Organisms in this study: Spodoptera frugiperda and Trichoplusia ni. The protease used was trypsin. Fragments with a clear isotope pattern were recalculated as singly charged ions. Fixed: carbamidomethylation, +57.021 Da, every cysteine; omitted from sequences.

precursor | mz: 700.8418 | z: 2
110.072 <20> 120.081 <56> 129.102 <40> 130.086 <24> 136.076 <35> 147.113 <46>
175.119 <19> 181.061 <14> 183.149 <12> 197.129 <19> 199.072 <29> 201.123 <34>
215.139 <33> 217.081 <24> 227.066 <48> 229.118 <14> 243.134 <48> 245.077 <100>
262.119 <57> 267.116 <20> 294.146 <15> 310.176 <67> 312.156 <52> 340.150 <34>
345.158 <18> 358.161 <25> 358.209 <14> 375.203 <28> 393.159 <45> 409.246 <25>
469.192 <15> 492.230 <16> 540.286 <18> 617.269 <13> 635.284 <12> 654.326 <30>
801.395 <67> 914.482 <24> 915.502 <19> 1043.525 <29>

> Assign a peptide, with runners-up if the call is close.
EDIEIFNMVYK
Match probability: 0.99

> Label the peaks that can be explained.
245.077: b2; 801.395: y6; 310.176: y2; 262.119: internal FN; 120.081: imm(F); 243.134: internal IE; 227.066: b2-H2O; 147.113: y1; 393.159: internal FNM; 129.102: y1-H2O; 136.076: imm(Y); 201.123: internal DI-CO; 340.150: b3-H2O; 215.139: internal IE-CO; 654.326: y5; 1043.525: y8; 375.203: internal IFN; 358.161: b3; 409.246: y3; 130.086: y1-NH3; 217.081: a2; 914.482: y7; 540.286: y4; 345.158: internal NMV; 492.230: internal FNMV; 469.192: b4-H2O; 229.118: internal DI

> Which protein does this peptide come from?
Uncharacterized protein LOC118279006 (LOC118279006, A0A9R0F3W3, Spodoptera frugiperda), residues 1377 to 1387.

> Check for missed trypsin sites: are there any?
It has none.

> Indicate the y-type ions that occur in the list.
y1, y2, y3, y4, y5, y6, y7 and y8.

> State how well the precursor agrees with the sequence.
The deviation from the calculated m/z of 700.8420 is -0.2 ppm.